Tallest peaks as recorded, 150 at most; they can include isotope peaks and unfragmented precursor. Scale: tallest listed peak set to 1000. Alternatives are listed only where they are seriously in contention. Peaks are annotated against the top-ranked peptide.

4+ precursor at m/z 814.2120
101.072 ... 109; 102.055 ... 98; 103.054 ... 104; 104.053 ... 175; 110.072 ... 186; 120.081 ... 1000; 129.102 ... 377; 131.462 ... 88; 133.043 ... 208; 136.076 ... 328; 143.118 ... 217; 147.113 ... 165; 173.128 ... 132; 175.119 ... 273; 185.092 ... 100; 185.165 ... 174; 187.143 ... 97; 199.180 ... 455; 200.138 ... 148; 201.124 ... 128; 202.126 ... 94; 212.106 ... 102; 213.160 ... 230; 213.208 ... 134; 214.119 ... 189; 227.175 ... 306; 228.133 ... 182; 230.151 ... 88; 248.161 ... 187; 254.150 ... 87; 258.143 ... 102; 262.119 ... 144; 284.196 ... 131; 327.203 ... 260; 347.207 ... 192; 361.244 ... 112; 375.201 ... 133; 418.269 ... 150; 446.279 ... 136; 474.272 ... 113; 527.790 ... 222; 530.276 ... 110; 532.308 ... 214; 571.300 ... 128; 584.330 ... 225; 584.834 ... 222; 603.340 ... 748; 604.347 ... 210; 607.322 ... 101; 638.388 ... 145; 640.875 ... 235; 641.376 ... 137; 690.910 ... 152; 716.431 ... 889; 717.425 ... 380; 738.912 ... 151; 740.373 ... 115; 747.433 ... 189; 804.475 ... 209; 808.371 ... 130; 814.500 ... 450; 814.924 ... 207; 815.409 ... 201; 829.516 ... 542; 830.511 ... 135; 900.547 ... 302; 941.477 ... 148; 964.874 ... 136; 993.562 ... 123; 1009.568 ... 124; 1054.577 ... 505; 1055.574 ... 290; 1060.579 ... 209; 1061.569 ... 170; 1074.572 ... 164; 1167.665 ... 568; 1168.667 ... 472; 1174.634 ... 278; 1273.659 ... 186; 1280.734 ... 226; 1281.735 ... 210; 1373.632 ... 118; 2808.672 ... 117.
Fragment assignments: 102.055 E immonium, 120.081 F immonium, 129.102 y1-H2O, 133.043 C(cam) immonium, 147.113 y1, 185.165 LV-CO internal, 199.180 a2, 200.138 NI-CO internal, 201.124 y4-NH3++, 213.160 LV internal, 214.119 VN internal, 227.175 b2, 228.133 NI internal, 230.151 y2-H2O, 248.161 y2, 258.143 y5-NH3++, 262.119 FGG internal, 327.203 LVN internal, 361.244 y3, 375.201 NIF internal, 418.269 y4, 474.272 VNIF internal, 527.790 b10++, 530.276 b5, 532.308 y5, 584.330 b11++, 584.834 b11++ iso1, 603.340 y6, 604.347 y6 iso1, 638.388 PKVEAI internal, 640.875 b12++, 641.376 b12++ iso1, 716.431 y7, 738.912 b14-NH3++, 747.433 b14++, 829.516 y8, 900.547 y9, 1054.577 b10, 1055.574 b10 iso1, 1060.579 y10, 1167.665 b11, 1168.667 b11 iso1, 1174.634 y11, 1280.734 b12, 1281.735 b12 iso1
Candidate: LLTSDPKVEAILVNIFGGIVNC[Carbamidomethyl]AIIANGITK (prob. 0.99)
Monoisotopic mass: 3252.8156 Da; Precursor mass error: +1.0 ppm; Matched intensity: 66%; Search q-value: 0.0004; Protein: Succinate--CoA ligase [GDP-forming] subunit beta, mitochondrial (Suclg2, Q9Z2I8); Location: 349-379; Observed mass: 3252.819 Da; Order not shown by the fragments: T3-D5, P6-A10, V13-N14, I15-V20

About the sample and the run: The analysed material came from Mus musculus. The sample: genotype: wild type; material: bladder; extract: integral membrane fraction (carbonate-extracted); time: adult. Digested with trypsin.